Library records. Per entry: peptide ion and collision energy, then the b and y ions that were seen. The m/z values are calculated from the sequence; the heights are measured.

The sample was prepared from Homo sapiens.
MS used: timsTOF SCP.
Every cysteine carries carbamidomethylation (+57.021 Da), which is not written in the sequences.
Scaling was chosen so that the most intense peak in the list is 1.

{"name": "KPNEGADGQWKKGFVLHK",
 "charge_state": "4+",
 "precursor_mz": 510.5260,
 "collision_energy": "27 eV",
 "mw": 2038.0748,
 "ions": [[226.155, 0.332, "b2"], [263.635, 0.658, "b5^2"], [284.172, 0.457, "y2"], [340.198, 0.321, "b3"], [397.256, 0.370, "y3"], [414.758, 0.277, "y7^2"], [449.207, 0.397, "b9^2"], [469.241, 0.277, "b4"], [478.806, 0.571, "y8^2"], [496.324, 0.337, "y4"], [526.262, 0.560, "b5"], [571.845, 0.326, "y9^2"], [597.299, 1.000, "b6"], [643.393, 0.239, "y5"], [664.385, 0.495, "y11^2"], [670.341, 0.212, "b12^2"], [700.414, 0.391, "y6"], [712.326, 0.054, "b7"], [721.899, 0.386, "y12^2"], [757.417, 0.174, "y13^2"], [769.348, 0.179, "b8"], [785.928, 0.190, "y14^2"], [828.509, 0.223, "y7"], [878.462, 0.348, "b16^2"], [907.471, 0.451, "y16^2"]]}

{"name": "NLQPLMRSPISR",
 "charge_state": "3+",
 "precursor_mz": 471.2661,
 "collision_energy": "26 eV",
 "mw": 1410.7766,
 "ions": [[262.151, 0.256, "y2"], [356.193, 0.346, "b3"], [375.235, 0.180, "y3"], [472.288, 0.165, "y4"], [480.276, 0.316, "y8^2"], [528.803, 0.947, "y9^2"], [559.320, 0.391, "y5"], [575.824, 0.150, "b10^2"], [592.832, 1.000, "y10^2"], [649.374, 0.338, "y11^2"]]}

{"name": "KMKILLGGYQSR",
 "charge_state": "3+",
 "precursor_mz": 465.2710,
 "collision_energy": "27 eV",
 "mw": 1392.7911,
 "ions": [[251.165, 0.455, "b4^2"], [260.143, 0.419, "b2"], [334.162, 0.437, "y6^2"], [388.238, 0.509, "b3"], [390.210, 0.395, "y3"], [501.322, 0.234, "b4"], [553.273, 0.120, "y4"], [567.835, 0.323, "y10^2"], [610.294, 0.287, "y5"], [610.347, 0.503, "b11^2"], [614.406, 0.258, "b5"], [667.316, 1.000, "y6"], [727.490, 0.222, "b6"], [780.400, 0.437, "y7"], [784.511, 0.258, "b7"], [893.484, 0.329, "y8"], [1004.596, 0.054, "b9"], [1006.568, 0.443, "y9"]]}

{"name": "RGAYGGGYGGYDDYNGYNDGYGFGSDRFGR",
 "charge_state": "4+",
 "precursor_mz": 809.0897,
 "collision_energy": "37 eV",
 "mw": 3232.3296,
 "ions": [[253.130, 0.320, "b5^2"], [285.167, 0.175, "b3"], [379.209, 0.180, "y3"], [391.683, 0.430, "b8^2"], [420.193, 0.660, "b9^2"], [448.230, 0.270, "b4"], [448.704, 0.125, "b10^2"], [471.233, 0.330, "y8^2"], [499.744, 0.385, "y9^2"], [505.252, 0.300, "b5"], [530.236, 0.365, "b11^2"], [535.310, 0.455, "y4"], [562.273, 0.230, "b6"], [581.275, 0.120, "y10^2"], [609.786, 1.000, "y11^2"], [619.295, 0.915, "b7"], [645.263, 0.330, "b13^2"], [667.300, 0.250, "y12^2"], [724.321, 0.820, "y13^2"], [726.794, 0.355, "b14^2"], [782.358, 0.440, "b8"], [783.816, 0.305, "b15^2"], [794.390, 0.250, "y7"], [805.853, 0.380, "y14^2"], [812.327, 0.390, "b16^2"], [834.363, 0.675, "y15^2"], [839.379, 0.375, "b9"], [891.385, 0.295, "y16^2"], [896.401, 0.490, "b10"], [941.459, 0.195, "y8"], [972.917, 0.405, "y17^2"], [1030.430, 0.290, "y18^2"], [1059.464, 0.345, "b11"], [1087.944, 0.305, "y19^2"], [1174.491, 0.045, "b12"], [1226.497, 0.285, "y22^2"], [1289.518, 0.245, "b13"], [1452.582, 0.180, "b14"]]}